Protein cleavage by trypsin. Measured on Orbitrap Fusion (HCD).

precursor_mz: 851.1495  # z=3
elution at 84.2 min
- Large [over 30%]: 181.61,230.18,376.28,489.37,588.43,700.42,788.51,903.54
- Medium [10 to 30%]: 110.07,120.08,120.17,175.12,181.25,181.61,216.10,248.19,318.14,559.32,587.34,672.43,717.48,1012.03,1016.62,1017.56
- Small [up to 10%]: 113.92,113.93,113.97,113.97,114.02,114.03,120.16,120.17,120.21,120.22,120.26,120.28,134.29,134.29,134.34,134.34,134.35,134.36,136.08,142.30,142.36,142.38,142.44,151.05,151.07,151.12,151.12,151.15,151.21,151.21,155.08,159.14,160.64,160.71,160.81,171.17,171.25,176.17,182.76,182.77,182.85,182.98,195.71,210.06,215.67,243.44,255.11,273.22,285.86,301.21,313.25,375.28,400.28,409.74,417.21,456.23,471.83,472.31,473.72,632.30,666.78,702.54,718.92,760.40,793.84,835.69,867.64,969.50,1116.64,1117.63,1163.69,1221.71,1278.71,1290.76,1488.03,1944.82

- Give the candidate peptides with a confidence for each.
  LDNK(+229.16)PGYVNTGFIDAEVLK(+229.16)
Probability correct: 0.99
Other contenders: -

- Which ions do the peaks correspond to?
  imm(F) = 120.08 | imm(Y) = 136.08 | y1 = 376.28 | y2 = 489.37 | int. DNK(+229.16) = 587.34 | y3 = 588.43 | a4 = 672.43 | b4 = 700.42 | y4 = 717.48 | y5 = 788.51 | y6 = 903.54 | y7 = 1016.62 | b7 = 1017.56 | b8 = 1116.64 | y8 = 1163.69

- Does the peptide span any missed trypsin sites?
  Count: 0.

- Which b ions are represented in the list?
  b4, b7 and b8.

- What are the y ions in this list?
  y1, y2, y3, y4, y5, y6, y7 and y8.

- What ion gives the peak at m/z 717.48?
  m/z 717.48 is y4: the last 4 residues (EVLK), charge 1+.